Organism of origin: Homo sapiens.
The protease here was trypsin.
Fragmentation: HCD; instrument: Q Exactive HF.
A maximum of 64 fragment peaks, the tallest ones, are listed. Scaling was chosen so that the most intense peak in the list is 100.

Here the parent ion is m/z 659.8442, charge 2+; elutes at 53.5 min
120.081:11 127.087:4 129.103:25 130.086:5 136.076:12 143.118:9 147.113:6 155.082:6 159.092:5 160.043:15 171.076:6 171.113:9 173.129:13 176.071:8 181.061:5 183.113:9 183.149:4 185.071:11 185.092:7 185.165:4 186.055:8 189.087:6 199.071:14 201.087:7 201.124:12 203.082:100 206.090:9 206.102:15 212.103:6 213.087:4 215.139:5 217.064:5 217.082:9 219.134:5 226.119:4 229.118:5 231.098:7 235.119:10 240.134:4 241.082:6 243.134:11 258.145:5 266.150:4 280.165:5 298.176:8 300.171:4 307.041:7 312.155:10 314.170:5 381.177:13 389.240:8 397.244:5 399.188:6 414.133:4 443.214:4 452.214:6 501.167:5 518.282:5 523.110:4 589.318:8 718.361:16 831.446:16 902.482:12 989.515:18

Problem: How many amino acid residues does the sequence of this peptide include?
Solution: Length: 12 residues.

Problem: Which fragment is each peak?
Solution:
147.113,y1
389.240,y3
518.282,y4
589.318,y5
718.361,y6
831.446,y7
902.482,y8
989.515,y9
217.082,b2
129.103,y1-H2O
130.086,y1-NH3
258.145,y2-H2O
199.071,b2-H2O
312.155,b3-H2O
399.188,b4-H2O
189.087,a2
314.170,AIE internal
443.214,IEAE internal

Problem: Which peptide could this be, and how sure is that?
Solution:
#1 ESLSAIEAELEK: very strong, 99%

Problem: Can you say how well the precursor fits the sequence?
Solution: Referenced to the computed m/z of 659.8405, the error is +5.7 ppm.